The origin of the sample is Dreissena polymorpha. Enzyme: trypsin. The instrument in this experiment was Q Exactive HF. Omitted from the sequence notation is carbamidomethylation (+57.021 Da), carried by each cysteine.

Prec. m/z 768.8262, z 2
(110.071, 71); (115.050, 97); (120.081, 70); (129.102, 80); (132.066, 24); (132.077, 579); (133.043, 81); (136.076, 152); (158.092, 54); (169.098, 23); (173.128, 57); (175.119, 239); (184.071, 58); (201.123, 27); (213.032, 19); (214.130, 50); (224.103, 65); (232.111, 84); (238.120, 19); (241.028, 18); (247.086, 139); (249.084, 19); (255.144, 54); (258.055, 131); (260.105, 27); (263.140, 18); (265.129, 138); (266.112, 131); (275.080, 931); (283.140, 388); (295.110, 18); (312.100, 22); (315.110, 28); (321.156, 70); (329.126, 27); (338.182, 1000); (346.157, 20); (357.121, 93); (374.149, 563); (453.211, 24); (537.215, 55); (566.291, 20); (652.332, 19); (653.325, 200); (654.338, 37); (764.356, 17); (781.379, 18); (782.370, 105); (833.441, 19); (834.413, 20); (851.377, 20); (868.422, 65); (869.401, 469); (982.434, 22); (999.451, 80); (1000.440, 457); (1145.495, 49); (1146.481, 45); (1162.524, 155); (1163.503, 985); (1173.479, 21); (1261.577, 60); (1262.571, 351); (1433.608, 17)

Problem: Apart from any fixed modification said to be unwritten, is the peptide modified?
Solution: No, there is none to report.

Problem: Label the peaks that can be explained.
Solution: y1 at 175.119 | y2 at 338.182 | y3 at 453.211 | y4 at 566.291 | y5 at 653.325 | y6 at 782.370 | y7 at 869.401 | y8 at 1000.440 | y9 at 1163.503 | y10 at 1262.571 | b2 at 275.080 | b3 at 374.149 | b4 at 537.215 | y1-NH3 at 158.092 | y2-NH3 at 321.156 | y6-H2O at 764.356 | y8-H2O at 982.434 | y9-H2O at 1145.495 | y9-NH3 at 1146.481 | b2-NH3 at 258.055 | b3-NH3 at 357.121 | a2 at 247.086 | a3 at 346.157 | int SL-CO at 173.128 | int SL at 201.123 | int CV-CO at 232.111 | int CV at 260.105 | int VY at 263.140 | int YM at 295.110 | imm. C(cam) at 133.043 | imm. Y at 136.076

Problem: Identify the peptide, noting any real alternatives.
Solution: NCVYMSESLDYR (confident)

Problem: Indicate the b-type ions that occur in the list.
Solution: b2, b3 and b4.

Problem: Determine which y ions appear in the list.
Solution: y1, y2, y3, y4, y5, y6, y7, y8, y9 and y10.

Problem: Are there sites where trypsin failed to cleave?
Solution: No site was missed.

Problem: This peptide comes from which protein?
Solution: C-type lectin domain-containing protein (DPMN_099163, A0A9D4LFZ7), residues 140 to 151; number of other genes with the same peptide: 1.